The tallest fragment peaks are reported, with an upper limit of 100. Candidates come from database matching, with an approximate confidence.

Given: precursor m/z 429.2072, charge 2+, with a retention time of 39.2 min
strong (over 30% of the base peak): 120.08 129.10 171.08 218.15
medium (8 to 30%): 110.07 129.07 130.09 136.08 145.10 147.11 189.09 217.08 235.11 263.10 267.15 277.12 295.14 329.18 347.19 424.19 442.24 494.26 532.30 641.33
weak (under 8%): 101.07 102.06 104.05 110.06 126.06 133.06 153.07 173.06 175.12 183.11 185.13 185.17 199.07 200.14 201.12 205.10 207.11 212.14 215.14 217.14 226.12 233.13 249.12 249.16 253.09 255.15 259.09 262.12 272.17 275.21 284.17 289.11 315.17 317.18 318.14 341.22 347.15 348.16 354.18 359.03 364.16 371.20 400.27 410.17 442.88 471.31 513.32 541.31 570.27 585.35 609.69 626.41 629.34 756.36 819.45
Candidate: TDFFEAK 99%
Error: +3.7 ppm | Precursor neutral mass: 856.400 Da
Labelled peaks:
- 102.06: imm E
- 120.08: imm F
- 129.10: y1-H2O+
- 130.09: y1-NH3+
- 147.11: y1+
- 189.09: a2+
- 199.07: b2-H2O+
- 200.14: y2-H2O+
- 201.12: y2-NH3+
- 217.08: b2+
- 218.15: y2+
- 235.11: internal-DF-CO
- 249.12: internal-FE-CO
- 263.10: internal-DF
- 267.15: internal-FF-CO
- 277.12: internal-FE
- 295.14: internal-FF
- 329.18: y3-H2O+
- 347.19: y3+
- 348.16: internal-FEA
- 410.17: internal-DFF
- 424.19: internal-FFE
- 494.26: y4+
- 641.33: y5+
- 756.36: y6+

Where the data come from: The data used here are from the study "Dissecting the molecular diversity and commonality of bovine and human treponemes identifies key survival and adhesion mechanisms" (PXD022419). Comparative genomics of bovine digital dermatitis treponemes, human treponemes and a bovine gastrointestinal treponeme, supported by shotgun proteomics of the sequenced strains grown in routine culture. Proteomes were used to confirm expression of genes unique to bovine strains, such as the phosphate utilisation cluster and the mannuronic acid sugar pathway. Experimental condition: material: cell pellet. Peptides were produced with trypsin as the protease. The mass spectrometer was Q Exactive.